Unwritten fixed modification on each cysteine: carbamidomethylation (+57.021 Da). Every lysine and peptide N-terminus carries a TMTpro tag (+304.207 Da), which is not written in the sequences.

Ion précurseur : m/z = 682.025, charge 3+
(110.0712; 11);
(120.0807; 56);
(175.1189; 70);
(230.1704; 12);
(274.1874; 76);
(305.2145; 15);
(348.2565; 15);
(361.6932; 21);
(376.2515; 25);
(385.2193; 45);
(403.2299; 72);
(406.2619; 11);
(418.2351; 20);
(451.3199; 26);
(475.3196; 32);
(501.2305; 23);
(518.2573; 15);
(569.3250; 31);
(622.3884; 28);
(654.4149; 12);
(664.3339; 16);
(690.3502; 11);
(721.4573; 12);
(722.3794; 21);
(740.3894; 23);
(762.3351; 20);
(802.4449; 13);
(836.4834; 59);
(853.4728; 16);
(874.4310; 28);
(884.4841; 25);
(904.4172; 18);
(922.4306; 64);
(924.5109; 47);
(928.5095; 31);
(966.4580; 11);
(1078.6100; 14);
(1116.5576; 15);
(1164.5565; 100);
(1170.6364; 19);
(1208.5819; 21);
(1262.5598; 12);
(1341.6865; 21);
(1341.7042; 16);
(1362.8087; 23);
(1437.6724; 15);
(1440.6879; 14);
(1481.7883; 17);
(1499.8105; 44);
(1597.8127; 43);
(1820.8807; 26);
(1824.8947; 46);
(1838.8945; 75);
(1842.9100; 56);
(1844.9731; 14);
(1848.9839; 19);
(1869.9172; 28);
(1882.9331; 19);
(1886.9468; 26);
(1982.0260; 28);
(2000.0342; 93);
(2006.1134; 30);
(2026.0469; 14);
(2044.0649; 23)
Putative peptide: AVFVDLEPTVIDEVR with a calcium ion in place of two protons (+37.947 Da) (unlocalised) - 0.90
Matched peaks: 120.0807 [immonium F], 175.1189 [y1], 274.1874 [y2], 305.2145 [intact tag], 348.2565 [a1], 376.2515 [b1], 385.2193 [y3-H2O], 403.2299 [y3], 475.3196 [b2], 501.2305 [y4-NH3], 518.2573 [y4], 622.3884 [b3], 721.4573 [b4], 874.4310 [b5], 928.5095 [y8], 1116.5576 [b7], 1170.6364 [y10], 2044.0649 [parent]

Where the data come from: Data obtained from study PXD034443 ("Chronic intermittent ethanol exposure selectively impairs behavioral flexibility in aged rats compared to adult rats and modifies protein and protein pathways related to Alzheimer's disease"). Sample origin: Rattus norvegicus. Recorded for this sample: material: hippocampus; time: aged (70 weeks old at start); tmt mix: ethanol gavage and water gavage rats; fraction: 20. Digestion was done with trypsin. Instrument for these spectra: Q Exactive HF.